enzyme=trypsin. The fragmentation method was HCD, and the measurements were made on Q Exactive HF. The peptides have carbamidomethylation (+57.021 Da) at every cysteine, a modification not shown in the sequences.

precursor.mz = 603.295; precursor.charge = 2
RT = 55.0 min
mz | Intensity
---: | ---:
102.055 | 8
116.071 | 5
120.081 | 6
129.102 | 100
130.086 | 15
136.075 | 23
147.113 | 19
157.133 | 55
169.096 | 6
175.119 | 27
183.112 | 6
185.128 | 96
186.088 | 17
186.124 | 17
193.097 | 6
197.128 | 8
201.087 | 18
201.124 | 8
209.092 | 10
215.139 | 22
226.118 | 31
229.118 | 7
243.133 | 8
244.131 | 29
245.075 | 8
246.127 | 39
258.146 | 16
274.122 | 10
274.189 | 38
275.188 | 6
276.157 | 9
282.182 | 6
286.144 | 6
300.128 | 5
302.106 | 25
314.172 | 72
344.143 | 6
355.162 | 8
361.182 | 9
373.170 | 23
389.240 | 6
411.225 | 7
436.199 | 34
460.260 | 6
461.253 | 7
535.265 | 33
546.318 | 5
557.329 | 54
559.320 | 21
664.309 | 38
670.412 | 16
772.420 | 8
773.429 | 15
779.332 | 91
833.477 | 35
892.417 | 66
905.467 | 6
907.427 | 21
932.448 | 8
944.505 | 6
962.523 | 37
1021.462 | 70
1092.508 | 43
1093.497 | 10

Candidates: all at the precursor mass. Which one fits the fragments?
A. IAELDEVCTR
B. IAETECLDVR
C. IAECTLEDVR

IAELDEVCTR, labeled A. Ion types: b and y; matched: 10 for A, 7 for B and 7 for C.

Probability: 0.99
Ion assignments:
102.055	immonium E
157.133	a2+
175.119	y1+
185.128	b2+
201.087	int AE
201.124	int LD-CO
215.139	int EL-CO
229.118	int LD
243.133	int EL
245.075	int DE
314.172	b3+
344.143	int DEV
436.199	y3+
535.265	y4+
664.309	y5+
779.332	y6+
892.417	y7+
1021.462	y8+
1092.508	y9+